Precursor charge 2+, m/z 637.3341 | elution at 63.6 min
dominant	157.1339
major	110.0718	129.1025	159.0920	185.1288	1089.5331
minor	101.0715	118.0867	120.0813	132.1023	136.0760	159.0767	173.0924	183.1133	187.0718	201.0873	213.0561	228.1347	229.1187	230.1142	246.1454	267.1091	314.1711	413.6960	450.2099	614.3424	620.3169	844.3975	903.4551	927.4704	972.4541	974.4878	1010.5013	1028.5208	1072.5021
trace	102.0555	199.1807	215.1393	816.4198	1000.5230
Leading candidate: AIWSRPESTQV - 99%
Precursor mass error: +5.8 ppm | Share of listed intensity explained: 61% | Cleavages seen: 7 of 10 | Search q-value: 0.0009 | Protein match: Geranylgeranyl pyrophosphate synthase (GGPS1, O95749) | Position in protein: 220-230 | Organism: Homo sapiens | Observed mass: 1272.654 Da | Residues the ladder does not order: A1-I2, P6-S8
Ion assignments: 157.1339: a2, 159.0920: Imm-W, 185.1288: b2, 1089.5331: y9, 101.0715: Imm-Q, 229.1187: y2-NH3, 228.1347: y2-H2O, 118.0867: y1, 903.4551: y8, 1028.5208: b9, 614.3424: b5, 1010.5013: b9-H2O, 246.1454: y2, 230.1142: TQ internal, 1072.5021: y9-NH3, 927.4704: b8, 1000.5230: a9, 102.0555: Imm-E, 816.4198: y7

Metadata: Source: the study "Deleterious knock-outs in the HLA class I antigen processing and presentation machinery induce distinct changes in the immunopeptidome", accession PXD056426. Sample origin: Homo sapiens. The experiment did not involve protease digestion of the sample. The peptide ions were fragmented by HCD; the mass spectrometer was Q Exactive HF.